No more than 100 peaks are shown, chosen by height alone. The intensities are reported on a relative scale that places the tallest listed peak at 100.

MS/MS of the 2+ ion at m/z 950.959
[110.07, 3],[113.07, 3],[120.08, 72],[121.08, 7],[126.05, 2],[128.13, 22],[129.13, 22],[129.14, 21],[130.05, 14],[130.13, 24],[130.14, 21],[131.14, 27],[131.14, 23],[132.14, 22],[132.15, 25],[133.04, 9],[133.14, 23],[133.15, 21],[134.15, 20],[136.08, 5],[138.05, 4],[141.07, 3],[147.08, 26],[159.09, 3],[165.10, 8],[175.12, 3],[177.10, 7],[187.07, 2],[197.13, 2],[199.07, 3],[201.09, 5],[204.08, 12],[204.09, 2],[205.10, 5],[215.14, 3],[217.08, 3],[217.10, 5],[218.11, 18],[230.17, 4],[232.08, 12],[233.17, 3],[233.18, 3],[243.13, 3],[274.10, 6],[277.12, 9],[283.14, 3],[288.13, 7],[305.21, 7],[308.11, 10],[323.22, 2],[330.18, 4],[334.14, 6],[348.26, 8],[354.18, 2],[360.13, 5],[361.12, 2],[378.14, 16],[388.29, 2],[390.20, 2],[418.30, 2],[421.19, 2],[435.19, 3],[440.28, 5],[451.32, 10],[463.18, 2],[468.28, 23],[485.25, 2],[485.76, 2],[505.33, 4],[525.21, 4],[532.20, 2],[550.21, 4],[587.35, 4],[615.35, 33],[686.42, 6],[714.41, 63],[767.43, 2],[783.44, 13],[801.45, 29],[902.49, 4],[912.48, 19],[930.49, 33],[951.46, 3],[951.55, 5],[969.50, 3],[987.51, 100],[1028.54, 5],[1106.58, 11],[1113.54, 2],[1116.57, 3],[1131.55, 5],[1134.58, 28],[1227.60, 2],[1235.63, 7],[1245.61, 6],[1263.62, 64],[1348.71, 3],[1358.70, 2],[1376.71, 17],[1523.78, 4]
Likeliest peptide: [+304.2071]-YFVSEGFELFC[+57.0215]AQ
Estimated probability: 99%
Mods: a TMTpro tag on the N-terminus and carbamidomethylation on C11 | Monoisotopic mass: 1899.9038 Da | Backbone bonds with an ion: 12 of 12 | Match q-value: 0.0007 | Protein match: Aspartate aminotransferase, cytoplasmic (Got1, P13221) | Protein positions: 243-255 | Species: Rattus norvegicus | Specificity: one end was not made by the enzyme
Ion assignments:
120.08 → immonium F
121.08 → immonium F iso1
128.13 → reporter
129.13 → reporter
129.14 → reporter
130.13 → reporter
130.14 → reporter
131.14 → reporter
131.14 → reporter
132.14 → reporter
132.15 → reporter
133.04 → immonium C(cam)
133.14 → reporter
133.15 → reporter
134.15 → reporter
136.08 → immonium Y
147.08 → y1
177.10 → int GF-28
187.07 → int EG
199.07 → int SE-18
201.09 → y2-17
204.08 → int C[+57.0215]A-28
205.10 → int GF
215.14 → int EL-28
217.08 → int SE
218.11 → y2
232.08 → int C[+57.0215]A
243.13 → int EL
274.10 → int SEG
277.12 → int FE
305.21 → intact tag
308.11 → int FC[+57.0215]
334.14 → int EGF
360.13 → y3-18
361.12 → y3-17
378.14 → y3
390.20 → int FEL
421.19 → int LFC[+57.0215]
440.28 → a1
463.18 → int EGFE
468.28 → b1
525.21 → y4
587.35 → a2
615.35 → b2
686.42 → a3
714.41 → b3
783.44 → b4-18
801.45 → b4
902.49 → a5
912.48 → b5-18
930.49 → b5
969.50 → b6-18
987.51 → b6
1106.58 → a7
1116.57 → b7-18
1134.58 → b7
1235.63 → a8
1245.61 → b8-18
1263.62 → b8
1348.71 → a9
1358.70 → b9-18
1376.71 → b9
1523.78 → b10

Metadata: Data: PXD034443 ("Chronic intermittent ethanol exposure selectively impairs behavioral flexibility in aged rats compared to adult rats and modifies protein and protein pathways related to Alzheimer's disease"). The sample was obtained from Rattus norvegicus. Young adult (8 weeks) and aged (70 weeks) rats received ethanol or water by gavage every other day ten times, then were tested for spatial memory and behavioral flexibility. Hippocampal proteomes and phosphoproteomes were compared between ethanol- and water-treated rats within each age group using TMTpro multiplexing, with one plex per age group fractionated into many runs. Conditions of this sample: material: hippocampus; time: aged (70 weeks old at start); tmt mix: ethanol gavage and water gavage rats; fraction: 17. Protease used: trypsin. Source instrument: Q Exactive HF.